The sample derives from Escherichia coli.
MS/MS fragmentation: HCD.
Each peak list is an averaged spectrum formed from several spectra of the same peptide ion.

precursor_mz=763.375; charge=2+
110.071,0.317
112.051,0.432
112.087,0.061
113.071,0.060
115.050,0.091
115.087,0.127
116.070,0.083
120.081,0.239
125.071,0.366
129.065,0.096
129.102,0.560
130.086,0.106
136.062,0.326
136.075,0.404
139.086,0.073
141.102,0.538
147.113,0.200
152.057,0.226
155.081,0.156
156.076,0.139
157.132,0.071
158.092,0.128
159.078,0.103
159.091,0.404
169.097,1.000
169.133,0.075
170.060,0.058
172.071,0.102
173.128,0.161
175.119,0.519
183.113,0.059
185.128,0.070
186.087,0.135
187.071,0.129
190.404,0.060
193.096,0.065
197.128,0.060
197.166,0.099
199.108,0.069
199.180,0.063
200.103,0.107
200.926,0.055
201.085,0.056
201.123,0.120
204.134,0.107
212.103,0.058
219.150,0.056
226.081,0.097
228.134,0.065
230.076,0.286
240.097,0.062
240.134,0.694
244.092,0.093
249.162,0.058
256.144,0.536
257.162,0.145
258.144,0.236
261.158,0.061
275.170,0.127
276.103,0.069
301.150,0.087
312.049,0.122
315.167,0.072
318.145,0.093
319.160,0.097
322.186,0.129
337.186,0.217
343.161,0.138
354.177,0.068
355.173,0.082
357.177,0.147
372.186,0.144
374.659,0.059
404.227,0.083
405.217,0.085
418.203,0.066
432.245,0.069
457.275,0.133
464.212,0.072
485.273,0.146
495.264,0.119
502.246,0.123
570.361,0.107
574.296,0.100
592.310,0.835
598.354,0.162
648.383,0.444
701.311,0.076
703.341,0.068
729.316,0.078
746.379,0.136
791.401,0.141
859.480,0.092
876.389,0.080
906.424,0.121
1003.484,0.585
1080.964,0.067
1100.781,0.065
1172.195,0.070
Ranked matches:
1) PAAPWPN[Deamidated]AQPGYQK (confidence 99%)
Modified residues: deamidation on N7 | Molecular formula: C71H100N18O20 | Calculated mass: 1524.7361 Da | Explained intensity: 40% | Bond coverage: 9 of 13 | Source protein: DNA mismatch repair protein MutL (mutL, P23367) | Position in protein: 386-399
Explained peaks:
- y1-H2O, 129.102
- y1-NH3, 130.086
- immonium Y, 136.075
- a2, 141.102
- y1, 147.113
- immonium W, 159.091
- b2, 169.097
- b3, 240.134
- y2-H2O, 257.162
- y2-NH3, 258.144
- y2, 275.170
- internal-PGY, 318.145
- b4, 337.186
- internal-AQPG, 354.177
- internal-APW, 355.173
- y9²⁺, 502.246
- y5, 592.310
- y6-NH3, 703.341
- y7, 791.401
- y8, 906.424
- y9, 1003.484